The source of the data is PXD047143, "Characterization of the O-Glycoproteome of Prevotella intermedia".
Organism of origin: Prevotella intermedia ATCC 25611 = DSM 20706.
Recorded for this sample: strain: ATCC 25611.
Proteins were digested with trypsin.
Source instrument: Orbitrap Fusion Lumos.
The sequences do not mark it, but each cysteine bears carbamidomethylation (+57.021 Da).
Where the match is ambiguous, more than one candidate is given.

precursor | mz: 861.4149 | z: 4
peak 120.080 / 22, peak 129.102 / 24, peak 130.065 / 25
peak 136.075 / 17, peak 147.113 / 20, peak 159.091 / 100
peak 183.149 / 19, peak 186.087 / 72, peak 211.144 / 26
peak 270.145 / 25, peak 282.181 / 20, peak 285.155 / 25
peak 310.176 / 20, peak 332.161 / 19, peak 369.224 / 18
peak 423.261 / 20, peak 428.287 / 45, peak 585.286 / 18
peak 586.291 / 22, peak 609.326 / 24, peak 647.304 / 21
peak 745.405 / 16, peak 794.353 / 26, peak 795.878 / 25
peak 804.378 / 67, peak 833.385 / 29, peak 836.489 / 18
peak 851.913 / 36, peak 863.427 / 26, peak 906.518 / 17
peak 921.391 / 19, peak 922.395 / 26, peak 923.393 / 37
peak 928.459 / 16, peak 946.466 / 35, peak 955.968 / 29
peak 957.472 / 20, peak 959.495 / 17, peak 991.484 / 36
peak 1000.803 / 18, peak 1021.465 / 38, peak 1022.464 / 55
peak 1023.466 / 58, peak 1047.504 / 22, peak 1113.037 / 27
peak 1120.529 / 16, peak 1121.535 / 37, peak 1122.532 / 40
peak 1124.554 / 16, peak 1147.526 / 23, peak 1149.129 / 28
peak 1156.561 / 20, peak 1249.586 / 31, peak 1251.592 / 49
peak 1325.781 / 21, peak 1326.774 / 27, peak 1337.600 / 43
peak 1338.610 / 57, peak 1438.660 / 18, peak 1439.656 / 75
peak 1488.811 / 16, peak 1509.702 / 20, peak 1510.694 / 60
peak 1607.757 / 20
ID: FPSISDWIWSNQANAAQM(ox)KNDADKVADIYK
How sure: good
Mods: oxidation on M18 | Chemical formula: C153H228N40O49S | Share of listed intensity explained: 28% | Backbone bonds with an ion: 12 of 29 | Neutral mass: 3441.630 Da | Stretches of unproven order: F1-S3, I4-D6, W9-Q12, N14-A15, A16-D23, K24-V25, A26-D27
Peak labels: 159.091 Imm-W, 1510.694 b27++, 991.484 y18++, 946.466 b8, 833.385 b7, 955.968 y17++, 863.427 y15++, 609.326 y5, 129.102 y1-H2O, 120.080 Imm-F, 647.304 b6, 423.261 y3, 310.176 y2, 147.113 y1, 332.161 b3, 836.489 y7, 136.075 Imm-Y, 928.459 b8-H2O